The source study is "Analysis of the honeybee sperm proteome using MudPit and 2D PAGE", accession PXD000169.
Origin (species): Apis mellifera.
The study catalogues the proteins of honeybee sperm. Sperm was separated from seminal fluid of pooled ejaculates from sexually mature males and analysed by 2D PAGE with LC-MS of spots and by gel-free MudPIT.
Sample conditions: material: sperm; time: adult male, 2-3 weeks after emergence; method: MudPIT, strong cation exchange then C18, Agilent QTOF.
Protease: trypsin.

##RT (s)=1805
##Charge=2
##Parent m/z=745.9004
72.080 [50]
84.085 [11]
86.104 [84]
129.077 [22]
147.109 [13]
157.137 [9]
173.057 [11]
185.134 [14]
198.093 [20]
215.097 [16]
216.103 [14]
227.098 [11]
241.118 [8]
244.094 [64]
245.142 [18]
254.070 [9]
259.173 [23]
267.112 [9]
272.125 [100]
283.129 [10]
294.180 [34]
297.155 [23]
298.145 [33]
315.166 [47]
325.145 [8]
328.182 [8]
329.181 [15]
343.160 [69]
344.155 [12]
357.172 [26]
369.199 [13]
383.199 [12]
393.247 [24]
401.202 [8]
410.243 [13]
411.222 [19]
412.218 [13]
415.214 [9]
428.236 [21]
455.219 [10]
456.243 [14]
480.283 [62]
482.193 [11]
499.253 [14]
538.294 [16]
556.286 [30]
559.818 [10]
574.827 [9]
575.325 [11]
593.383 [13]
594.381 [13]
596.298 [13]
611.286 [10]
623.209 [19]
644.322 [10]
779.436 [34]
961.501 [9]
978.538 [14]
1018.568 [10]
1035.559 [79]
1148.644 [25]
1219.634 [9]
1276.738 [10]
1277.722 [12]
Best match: VDGAIGAQWLSVFK [0.99]
Modified residues: none
Molecular formula: C70H107N17O19
Calculated mass: 1489.7929 Da
Precursor error: -4.5 ppm
Explained intensity: 52%
Bonds covered: 10 of 13
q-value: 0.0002
Protein's organism: Apis mellifera
Marked peaks:
- imm(V), 72.080
- y1, 147.109
- int DG, 173.057
- b2, 215.097
- int DGA, 244.094
- b3, 272.125
- y2, 294.180
- a4, 315.166
- b4-H2O, 325.145
- b4, 343.160
- int DGAI, 357.172
- y3, 393.247
- b5, 456.243
- y4, 480.283
- y10^2+, 574.827
- y10^2+ M+1, 575.325
- y6, 779.436
- y8-NH3, 961.501
- y8, 978.538
- y9, 1035.559
- y10, 1148.644